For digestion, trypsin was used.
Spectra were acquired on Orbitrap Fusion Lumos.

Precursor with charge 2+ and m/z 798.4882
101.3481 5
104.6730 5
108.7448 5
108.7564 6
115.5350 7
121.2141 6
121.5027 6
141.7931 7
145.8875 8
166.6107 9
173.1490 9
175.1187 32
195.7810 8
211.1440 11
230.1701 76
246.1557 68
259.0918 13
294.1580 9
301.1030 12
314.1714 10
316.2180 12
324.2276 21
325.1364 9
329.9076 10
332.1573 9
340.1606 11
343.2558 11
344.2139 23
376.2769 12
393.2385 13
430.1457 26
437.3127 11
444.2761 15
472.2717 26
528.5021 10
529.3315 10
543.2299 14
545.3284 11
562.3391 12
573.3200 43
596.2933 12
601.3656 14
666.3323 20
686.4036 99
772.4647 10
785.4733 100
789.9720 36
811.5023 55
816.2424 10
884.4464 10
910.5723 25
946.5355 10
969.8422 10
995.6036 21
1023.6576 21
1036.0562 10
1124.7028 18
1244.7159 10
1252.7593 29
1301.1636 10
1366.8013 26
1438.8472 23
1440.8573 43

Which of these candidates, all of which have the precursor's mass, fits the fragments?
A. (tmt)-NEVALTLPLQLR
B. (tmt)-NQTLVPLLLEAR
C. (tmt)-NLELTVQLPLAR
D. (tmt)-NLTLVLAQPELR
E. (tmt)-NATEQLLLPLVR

Option: B; peptide: (tmt)-NQTLVPLLLEAR. Match counts for b and y ions: 3 for A, 14 for B, 4 for C, 3 for D and 3 for E.

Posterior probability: 0.99
Peak identities:
y1 175.1187
internal-PL 211.1440
tag ion 230.1701
y2 246.1557
internal-LEA 314.1714
a1 316.2180
internal-PLL 324.2276
b1 344.2139
internal-PLLL 437.3127
a2 444.2761
b2 472.2717
a3 545.3284
b3 573.3200
y5 601.3656
b4 686.4036
b5 785.4733
precursor-NH3(2+) 789.9720
y7 811.5023
y8 910.5723
b7 995.6036
y9 1023.6576
y10 1124.7028
y11 1252.7593